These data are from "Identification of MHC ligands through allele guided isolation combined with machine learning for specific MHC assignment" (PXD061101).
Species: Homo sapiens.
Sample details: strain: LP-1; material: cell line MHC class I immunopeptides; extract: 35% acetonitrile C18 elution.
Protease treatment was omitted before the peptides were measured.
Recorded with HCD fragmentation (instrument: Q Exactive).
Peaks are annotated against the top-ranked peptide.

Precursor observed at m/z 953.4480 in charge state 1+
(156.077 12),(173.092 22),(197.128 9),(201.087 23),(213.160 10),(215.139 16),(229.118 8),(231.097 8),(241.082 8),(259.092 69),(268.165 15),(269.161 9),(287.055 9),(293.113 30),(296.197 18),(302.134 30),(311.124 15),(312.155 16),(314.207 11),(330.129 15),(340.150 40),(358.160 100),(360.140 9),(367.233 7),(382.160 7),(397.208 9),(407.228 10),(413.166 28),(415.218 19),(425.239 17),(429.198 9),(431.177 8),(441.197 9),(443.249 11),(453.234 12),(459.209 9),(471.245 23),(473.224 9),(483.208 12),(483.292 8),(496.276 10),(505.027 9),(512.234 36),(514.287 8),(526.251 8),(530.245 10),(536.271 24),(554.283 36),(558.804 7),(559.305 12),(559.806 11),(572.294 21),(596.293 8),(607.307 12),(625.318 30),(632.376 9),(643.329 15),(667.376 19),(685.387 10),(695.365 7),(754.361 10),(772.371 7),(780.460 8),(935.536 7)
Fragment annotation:
y2 311.124
y3 382.160
y4 483.208
y5 596.293
y6 695.365
b2 259.092
b3 358.160
b4 471.245
b5 572.294
b6 643.329
b7 772.371
y2-H2O 293.113
b4-H2O 453.234
b5-H2O 554.283
b6-H2O 625.318
b7-H2O 754.361
a2 231.097
a4 443.249
int VLT-H2O 296.197
int TAE 302.134
int VLT 314.207
int LTAE 415.218
Top candidate: EEVLTAEY [high, 99%]
Modified residues: none | Chemical formula: C42H64N8O17 | Calculated mass: 952.4389 Da | Mass error: +1.9 ppm | Matched intensity: 48% | Bond coverage: 6 of 7 | Protein's organism: Homo sapiens